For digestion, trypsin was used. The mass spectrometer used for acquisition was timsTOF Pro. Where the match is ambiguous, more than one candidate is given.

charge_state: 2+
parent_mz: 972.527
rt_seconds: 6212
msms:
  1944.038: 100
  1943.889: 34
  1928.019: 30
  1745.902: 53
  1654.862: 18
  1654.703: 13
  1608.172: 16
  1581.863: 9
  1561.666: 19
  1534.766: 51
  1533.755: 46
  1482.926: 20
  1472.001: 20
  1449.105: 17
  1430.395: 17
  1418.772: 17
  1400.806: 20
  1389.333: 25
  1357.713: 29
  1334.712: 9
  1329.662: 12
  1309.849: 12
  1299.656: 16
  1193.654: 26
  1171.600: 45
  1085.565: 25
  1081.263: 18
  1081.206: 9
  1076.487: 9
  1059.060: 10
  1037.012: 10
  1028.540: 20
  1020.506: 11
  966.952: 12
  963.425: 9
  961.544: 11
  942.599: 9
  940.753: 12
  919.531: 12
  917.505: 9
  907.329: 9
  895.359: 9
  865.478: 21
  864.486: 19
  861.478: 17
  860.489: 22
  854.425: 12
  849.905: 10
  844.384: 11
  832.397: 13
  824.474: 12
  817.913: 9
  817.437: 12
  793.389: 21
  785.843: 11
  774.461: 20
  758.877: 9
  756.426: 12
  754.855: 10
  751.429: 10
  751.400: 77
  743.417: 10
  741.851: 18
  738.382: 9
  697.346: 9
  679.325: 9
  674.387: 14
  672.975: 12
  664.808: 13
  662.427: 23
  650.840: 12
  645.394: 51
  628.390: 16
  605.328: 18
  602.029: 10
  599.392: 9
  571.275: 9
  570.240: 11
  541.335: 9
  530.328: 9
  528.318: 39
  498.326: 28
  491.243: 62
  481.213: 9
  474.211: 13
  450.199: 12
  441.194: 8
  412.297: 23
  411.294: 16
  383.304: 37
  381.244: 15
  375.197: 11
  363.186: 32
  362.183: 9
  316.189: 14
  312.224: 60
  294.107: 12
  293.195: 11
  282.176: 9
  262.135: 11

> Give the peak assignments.
262.135 y2, 363.186 y3, 491.243 y4, 751.400 y6, 864.486 y7, 1171.600 y10, 1299.656 y11, 1533.755 y13, 1745.902 y15, 312.224 b3, 411.294 b4, 498.326 b5, 645.394 b6, 860.489 b8, 917.505 b9, 1193.654 b11, 1581.863 b14, 474.211 y4-NH3, 756.426 b7-NH3, 1944.038 p, 450.199 int(SFQS), 1534.766 y13 iso1

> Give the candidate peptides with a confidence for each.
* VVLVSFQSGYIFIQTDK (confident)